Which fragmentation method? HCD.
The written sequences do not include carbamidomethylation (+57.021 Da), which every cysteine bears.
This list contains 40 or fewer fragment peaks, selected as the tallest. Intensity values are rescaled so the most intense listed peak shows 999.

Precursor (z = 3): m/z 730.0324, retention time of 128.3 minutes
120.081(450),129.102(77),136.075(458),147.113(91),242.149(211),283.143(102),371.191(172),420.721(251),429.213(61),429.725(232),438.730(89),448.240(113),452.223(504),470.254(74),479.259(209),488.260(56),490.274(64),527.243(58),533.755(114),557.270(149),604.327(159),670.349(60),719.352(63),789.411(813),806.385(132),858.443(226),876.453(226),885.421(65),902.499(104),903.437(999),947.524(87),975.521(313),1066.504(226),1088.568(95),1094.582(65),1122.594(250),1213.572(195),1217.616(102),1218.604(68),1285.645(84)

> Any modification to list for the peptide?
No.

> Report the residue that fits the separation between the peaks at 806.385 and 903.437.
gap=97.052; residue=proline (P); residue mass=97.053

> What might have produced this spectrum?
FRSVPTSTVFYPSDGVATEK
Chance of being right: 0.99

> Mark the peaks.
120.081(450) immonium F,129.102(77) y1-H2O,136.075(458) immonium Y,147.113(91) y1,242.149(211) ?,283.143(102) ?,371.191(172) ?,420.721(251) ?,429.213(61) ?,429.725(232) b8-H2O^2,438.730(89) b8^2,448.240(113) y4,452.223(504) y9^2,470.254(74) ?,479.259(209) b9-H2O^2,488.260(56) b9^2,490.274(64) b4,527.243(58) int PSDGVA,533.755(114) y10^2,557.270(149) ?,604.327(159) y6,670.349(60) ?,719.352(63) y7,789.411(813) ?,806.385(132) y8,858.443(226) b8-H2O,876.453(226) b8,885.421(65) y9-H2O,902.499(104) ?,903.437(999) y9,947.524(87) a9,975.521(313) b9,1066.504(226) y10,1088.568(95) ?,1094.582(65) ?,1122.594(250) b10,1213.572(195) y11,1217.616(102) ?,1218.604(68) ?,1285.645(84) b11

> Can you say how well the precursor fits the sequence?
Theoretical m/z 730.0355; mass error -4.3 ppm.

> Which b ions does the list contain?
b4, b8, b9, b10 and b11.